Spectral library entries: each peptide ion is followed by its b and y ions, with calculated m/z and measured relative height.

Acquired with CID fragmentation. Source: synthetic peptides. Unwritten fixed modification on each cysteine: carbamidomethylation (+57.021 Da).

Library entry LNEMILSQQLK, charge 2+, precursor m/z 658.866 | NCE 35
228.134	4	b2
260.197	5	y2
357.177	6	b3
388.255	4	y3
415.261	3	y7++
488.217	10	b4
516.314	9	y4
545.302	100	y9++
601.301	15	b5
602.324	8	y10++
603.346	33	y5
714.385	8	b6
716.430	35	y6
801.417	3	b7
829.514	17	y7
929.476	3	b8
960.555	9	y8
1057.535	4	b9
1089.597	13	y9
1170.619	8	b10

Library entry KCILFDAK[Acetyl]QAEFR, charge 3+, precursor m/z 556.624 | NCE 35
175.119	4	y1
322.187	30	y2
325.666	13	y5++
389.202	4	b6++
402.217	11	b3
410.719	27	y6++
424.720	8	b7++
446.238	21	y7++
451.230	41	y3
503.751	29	y8++
509.773	100	b8++
515.301	15	b4
522.267	67	y4
573.802	40	b9++
577.285	10	y9++
609.321	39	b10++
633.828	10	y10++
650.326	99	y5
662.369	22	b5
673.842	30	b11++
690.370	1	y11++
747.376	19	b12++
770.385	2	y12++
777.396	17	b6
820.431	13	y6
848.433	16	b7
891.468	3	y7
1018.539	14	b8

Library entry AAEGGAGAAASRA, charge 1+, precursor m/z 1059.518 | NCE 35
404.225	2	y4
475.262	1	y5
514.226	2	b7
546.299	2	y6
585.263	3	b8
603.321	3	y7
656.300	4	b9
674.358	2	y8
727.337	3	b10
731.379	3	y9
788.401	100	y10
917.444	4	y11
970.470	26	b12
988.481	97	y12

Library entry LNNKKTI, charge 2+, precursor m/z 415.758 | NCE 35
132.102	16	y1
228.134	5	b2
233.150	52	y2
235.640	2	b4++
299.687	7	b5++
302.195	25	y5++
342.177	36	b3
350.211	95	b6++
359.216	100	y6++
361.245	2	y3
470.272	1	b4
598.367	74	b5
603.382	3	y5
699.415	30	b6
717.425	13	y6

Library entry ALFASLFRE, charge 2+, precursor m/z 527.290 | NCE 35
185.128	22	b2
304.162	25	y2
326.177	2	y5++
332.197	37	b3
361.695	1	y6++
403.234	40	b4
435.229	99	y7++
451.230	95	y3
453.763	72	b8++
490.266	34	b5
491.771	14	y8++
564.314	46	y4
603.350	47	b6
651.346	100	y5
722.383	78	y6
750.419	17	b7
869.452	98	y7
906.520	63	b8

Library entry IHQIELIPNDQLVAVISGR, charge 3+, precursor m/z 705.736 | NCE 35
232.140	2	y2
319.172	5	y3
424.255	1	b7++
432.257	13	y4
531.325	11	y5
602.362	21	y6
621.336	2	b5
634.852	100	y12++
651.346	14	b11++
691.394	5	y13++
701.430	9	y7
734.420	9	b6
757.422	14	b13++
792.941	12	b14++
814.515	5	y8
842.475	14	b15++
847.504	54	b7
899.017	9	b16++
942.573	10	y9
1268.696	3	y12

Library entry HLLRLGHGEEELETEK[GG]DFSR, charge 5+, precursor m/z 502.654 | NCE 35
175.119	2	y1
230.818	2	b6+++
251.150	3	b2
260.671	2	b4++
262.151	9	y2
276.505	3	b7+++
295.512	2	b8+++
338.526	21	b9+++
364.234	1	b3
375.844	2	y8+++
381.540	22	b10+++
383.696	19	y5++
409.219	22	y3
414.254	12	b7++
424.555	50	b11+++
442.764	6	b8++
448.217	3	y6++
456.553	4	y10+++
462.249	26	b12+++
505.263	3	b13+++
507.286	7	b9++
520.335	1	b4
524.246	39	y4
538.946	11	b14+++
542.581	1	y12+++
561.588	4	y13+++
563.262	13	y8++
571.807	9	b10++
581.960	6	b15+++
607.275	2	y14+++
619.804	15	y9++
626.282	2	y15+++
633.419	2	b5
636.328	100	b11++
662.673	3	b16+++
663.976	1	y16+++
684.326	6	y10++
690.441	2	b6
692.870	33	b12++
701.015	6	b17+++
748.847	7	y11++
750.038	5	b18+++
757.392	20	b13++
766.384	10	y5
807.915	4	b14++
895.427	1	y6
996.474	2	y7

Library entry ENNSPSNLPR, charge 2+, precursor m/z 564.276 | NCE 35
175.119	5	y1
244.093	5	b2
272.172	7	y2
342.195	3	y6++
358.136	4	b3
385.256	4	y3
442.733	3	y8++
445.168	3	b4
499.299	10	y4
542.221	100	b5
586.331	5	y5
629.253	2	b6
683.383	6	y6
743.295	2	b7
770.416	1	y7
856.380	4	b8
884.458	4	y8
953.432	10	b9
998.501	3	y9

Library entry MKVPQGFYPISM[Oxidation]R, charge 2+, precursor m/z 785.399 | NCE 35
260.143	10	b2
359.211	33	b3
409.186	2	y3
584.323	3	b5
606.298	56	y10++
619.323	18	y5
624.826	4	b11++
641.344	2	b6
655.832	26	y11++
719.879	6	y12++
929.455	4	y7
951.476	8	b8
986.476	15	y8
1114.535	3	y9
1161.613	3	b10
1211.588	100	y10
1310.656	8	y11
1395.680	1	b12

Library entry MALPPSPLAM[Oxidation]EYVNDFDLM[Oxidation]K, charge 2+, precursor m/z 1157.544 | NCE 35
597.307	1	b6
669.328	3	y5
878.480	1	b9
898.398	4	y7
951.437	1	y16++
997.466	3	y8
999.963	100	y17++
1025.516	2	b10
1056.505	11	y18++
1289.572	2	y10
1317.622	2	b12
1416.690	2	b13
1436.607	1	y11
1507.644	2	y12
1645.760	2	b15
1717.781	6	y14
1901.866	2	y16
1907.855	1	b17
1998.919	2	y17

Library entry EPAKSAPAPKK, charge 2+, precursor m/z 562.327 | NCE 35
227.103	4	b2
275.208	3	y2
372.261	19	y3
413.761	3	y8++
426.235	1	b4
449.279	17	y9++
489.274	43	b10++
497.806	100	y10++
513.267	1	b5
540.350	23	y5
584.304	1	b6
611.388	11	y6
681.357	2	b7
698.420	41	y7
752.394	5	b8
826.515	8	y8
897.552	6	y9
977.541	22	b10